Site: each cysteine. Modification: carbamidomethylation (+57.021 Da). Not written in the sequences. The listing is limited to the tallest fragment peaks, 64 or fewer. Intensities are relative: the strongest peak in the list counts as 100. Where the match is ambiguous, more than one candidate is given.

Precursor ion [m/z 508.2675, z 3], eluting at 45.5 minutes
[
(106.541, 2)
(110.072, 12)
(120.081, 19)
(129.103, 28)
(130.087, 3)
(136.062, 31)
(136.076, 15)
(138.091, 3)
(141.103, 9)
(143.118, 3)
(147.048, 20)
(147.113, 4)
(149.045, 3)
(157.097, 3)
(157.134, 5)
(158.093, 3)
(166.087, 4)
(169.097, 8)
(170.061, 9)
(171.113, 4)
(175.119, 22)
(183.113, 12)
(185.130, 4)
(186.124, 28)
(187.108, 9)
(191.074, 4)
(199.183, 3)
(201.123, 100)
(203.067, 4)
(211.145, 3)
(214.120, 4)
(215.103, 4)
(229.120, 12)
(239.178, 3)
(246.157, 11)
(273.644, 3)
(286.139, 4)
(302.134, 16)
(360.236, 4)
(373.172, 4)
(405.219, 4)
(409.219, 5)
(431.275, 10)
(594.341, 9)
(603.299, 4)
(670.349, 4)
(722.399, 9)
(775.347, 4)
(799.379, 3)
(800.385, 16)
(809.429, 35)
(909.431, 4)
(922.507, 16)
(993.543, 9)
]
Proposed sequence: DLSDVALSQYAGKR
Match confidence: 0.99
Molecular formula: C65H107N19O23 | Monoisotopic mass: 1521.7787 Da | Precursor error: +1.3 ppm | Backbone bonds with an ion: 9 of 13 | Organism: Klebsiella pneumoniae | Residues the ladder does not order: D1-L2, S3-V5, G12-K13
Assignments:
y1 +R 175.12
y3 +GK 360.24
y4 +A 431.28
y5 +Y 594.34
y6 +Q 722.40
y7 +S 809.43
y7²⁺ 405.22
y8 +L 922.51
y9 +A 993.54
b2 +DL 229.12
y1-NH3 158.09
a2 201.12
internal VA-CO 143.12
internal AL-CO 157.13
internal VA 171.11
internal AL 185.13
internal GK 186.12
internal DV-CO 187.11
internal SD 203.07
internal DV 215.10
internal DVA 286.14
internal SDV 302.13
internal SDVA 373.17
immonium Y 136.08

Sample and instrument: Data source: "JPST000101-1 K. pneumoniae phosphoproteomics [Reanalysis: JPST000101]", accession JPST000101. The biological material was derived from Klebsiella pneumoniae. Sample details: extract: phosphopeptide enrichment. The protease here was trypsin. The spectra were recorded on TripleTOF 5600.